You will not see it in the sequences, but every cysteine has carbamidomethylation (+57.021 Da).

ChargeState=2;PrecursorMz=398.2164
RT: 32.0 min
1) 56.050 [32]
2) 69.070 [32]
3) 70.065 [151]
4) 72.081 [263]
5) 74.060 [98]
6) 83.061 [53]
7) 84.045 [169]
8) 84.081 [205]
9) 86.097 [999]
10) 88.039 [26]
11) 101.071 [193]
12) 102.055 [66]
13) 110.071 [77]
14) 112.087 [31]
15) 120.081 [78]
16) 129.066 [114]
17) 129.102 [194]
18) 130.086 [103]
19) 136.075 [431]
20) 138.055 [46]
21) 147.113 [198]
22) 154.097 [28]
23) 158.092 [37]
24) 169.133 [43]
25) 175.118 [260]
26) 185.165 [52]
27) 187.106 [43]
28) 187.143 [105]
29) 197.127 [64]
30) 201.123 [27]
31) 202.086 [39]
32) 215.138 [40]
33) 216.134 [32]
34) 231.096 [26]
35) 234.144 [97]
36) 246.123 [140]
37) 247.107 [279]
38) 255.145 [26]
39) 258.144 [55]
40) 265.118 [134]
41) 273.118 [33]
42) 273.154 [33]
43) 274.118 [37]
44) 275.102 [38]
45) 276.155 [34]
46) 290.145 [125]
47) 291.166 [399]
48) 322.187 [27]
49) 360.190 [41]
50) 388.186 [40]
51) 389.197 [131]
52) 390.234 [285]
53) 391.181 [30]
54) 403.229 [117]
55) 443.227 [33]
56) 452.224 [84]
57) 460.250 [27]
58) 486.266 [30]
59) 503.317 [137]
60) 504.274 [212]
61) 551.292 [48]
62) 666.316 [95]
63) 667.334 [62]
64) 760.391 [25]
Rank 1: EYIVGSK [almost certain, 99%]
Modifications: none; Molecular formula: C36H58N8O12; Calculated monoisotopic mass: 794.4174 Da; Error: +1.0 ppm; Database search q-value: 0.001; Order not shown by the fragments: E1-Y2
Ion assignments:
- y1, 147.113
- y2, 234.144
- y3, 291.166
- y4, 390.234
- y5, 503.317
- y1-H2O, 129.102
- y1-NH3, 130.086
- y2-H2O, 216.134
- y3-H2O, 273.154
- y4-NH3(2+), 187.106
- b2-H2O, 275.102
- b3-H2O, 388.186
- a1, 102.055
- a2, 265.118
- Imm-V, 72.081
- Imm-E-H2O, 84.045
- Imm-K-NH3, 84.081
- Imm-L/I, 86.097
- Imm-Y, 136.075

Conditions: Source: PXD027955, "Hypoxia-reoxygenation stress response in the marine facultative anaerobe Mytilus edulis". Organism of origin: Mytilus edulis. Digested with trypsin. These spectra were measured on Q Exactive.